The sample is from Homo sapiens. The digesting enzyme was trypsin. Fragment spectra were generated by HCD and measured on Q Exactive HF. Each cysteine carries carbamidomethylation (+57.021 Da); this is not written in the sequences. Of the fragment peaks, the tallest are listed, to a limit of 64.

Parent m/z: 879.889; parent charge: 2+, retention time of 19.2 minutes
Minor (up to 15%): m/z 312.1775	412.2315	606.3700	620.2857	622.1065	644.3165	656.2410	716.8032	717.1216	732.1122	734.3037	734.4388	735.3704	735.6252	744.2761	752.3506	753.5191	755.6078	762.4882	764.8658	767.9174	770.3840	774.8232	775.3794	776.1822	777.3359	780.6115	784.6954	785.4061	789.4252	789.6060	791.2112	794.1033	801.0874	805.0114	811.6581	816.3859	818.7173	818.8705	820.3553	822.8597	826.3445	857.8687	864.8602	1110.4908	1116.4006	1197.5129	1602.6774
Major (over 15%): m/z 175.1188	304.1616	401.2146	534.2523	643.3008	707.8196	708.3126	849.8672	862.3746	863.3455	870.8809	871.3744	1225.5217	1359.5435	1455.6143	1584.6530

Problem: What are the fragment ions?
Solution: 175.1188: y1 +R; 304.1616: y2 +E; 534.2523: y4 +TE; 777.3359: y6 +QD; 643.3008: y11++; 707.8196: y12++ +E; 826.3445: b9; 1110.4908: b11 +RQ; 1225.5217: b12 +D; 1455.6143: b14 +TE; 1584.6530: b15 +E; 1197.5129: y10-NH3; 870.8809: precursor-H2O++; 871.3744: precursor-NH3++

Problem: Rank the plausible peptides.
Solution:
1. SGAEEASGHRQDTEER (prob. 99%)

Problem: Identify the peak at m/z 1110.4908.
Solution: Peak at m/z 1110.4908, assigned b11: the first 11 residues (SGAEEASGHRQ), charge 1+.

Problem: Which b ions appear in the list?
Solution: b9, b11, b12, b14 and b15.

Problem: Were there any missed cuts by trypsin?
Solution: Yes; the enzyme missed 1, after R10.

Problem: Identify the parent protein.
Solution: Nucleolar MIF4G domain-containing protein 1 (NOM1, Q5C9Z4), residues 114 to 129.